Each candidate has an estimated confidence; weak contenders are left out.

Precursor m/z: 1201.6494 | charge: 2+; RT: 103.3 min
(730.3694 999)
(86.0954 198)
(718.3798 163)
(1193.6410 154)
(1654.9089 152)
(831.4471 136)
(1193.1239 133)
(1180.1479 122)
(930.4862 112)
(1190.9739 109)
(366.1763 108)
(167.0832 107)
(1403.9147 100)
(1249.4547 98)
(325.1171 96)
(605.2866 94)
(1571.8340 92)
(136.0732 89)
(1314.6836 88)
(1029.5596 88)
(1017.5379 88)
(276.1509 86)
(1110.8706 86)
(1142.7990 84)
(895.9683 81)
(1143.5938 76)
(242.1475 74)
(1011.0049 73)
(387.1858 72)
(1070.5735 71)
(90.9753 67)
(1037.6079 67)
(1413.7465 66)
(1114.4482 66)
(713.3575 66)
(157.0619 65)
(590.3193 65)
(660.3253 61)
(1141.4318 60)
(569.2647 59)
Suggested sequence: LQFTDILGTVK[Carbamyl]NVSIPASQAEK [90%]
Mods: carbamylation on K11; Chemical formula: C106H176N28O35; Calculated monoisotopic mass: 2401.2853 Da; Precursor mass error: -0.4 ppm; Matched intensity: 58%; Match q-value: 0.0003; Protein: Glutamine synthetase 3 (glnA3, I3R176); Position in protein: 33-54; Taxon: Haloferax mediterranei
Ion assignments:
(730.3694 999) y(7)
(86.0954 198) imm(L/I)
(718.3798 163) b(6)
(1193.6410 154) unassigned
(1654.9089 152) b(15)-H2O
(831.4471 136) b(7)
(1193.1239 133) p-NH3++
(1180.1479 122) unassigned
(930.4862 112) y(9)
(1190.9739 109) unassigned
(366.1763 108) unassigned
(167.0832 107) unassigned
(1403.9147 100) unassigned
(1249.4547 98) unassigned
(325.1171 96) unassigned
(605.2866 94) b(5)
(1571.8340 92) y(15)
(136.0732 89) unassigned
(1314.6836 88) y(12)
(1029.5596 88) y(10)
(1017.5379 88) unassigned
(276.1509 86) y(2)
(1110.8706 86) unassigned
(1142.7990 84) unassigned
(895.9683 81) unassigned
(1143.5938 76) y(11)
(242.1475 74) b(2)
(1011.0049 73) unassigned
(387.1858 72) unassigned
(1070.5735 71) b(10)-H2O
(90.9753 67) unassigned
(1037.6079 67) unassigned
(1413.7465 66) y(13)
(1114.4482 66) unassigned
(713.3575 66) y(7)-NH3
(157.0619 65) unassigned
(590.3193 65) unassigned
(660.3253 61) unassigned
(1141.4318 60) unassigned
(569.2647 59) unassigned

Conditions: Biological source: Haloferax mediterranei ATCC 33500. Conditions of this sample: strain: R-4 (ATCC 33500); material: membrane fraction (detergent micelles); genotype: wild type; treatment: anaerobic with 50 mM nitrate (denitrifying); time: 6 days anaerobic incubation; medium: 20% salt water with 0.5% yeast extract; extract: Triton X-100 solubilised membrane proteins; method: reversed-phase peptide LC, positive ESI QTOF, Auto MS/MS. enzyme=trypsin. Note that fragmentation was by CID.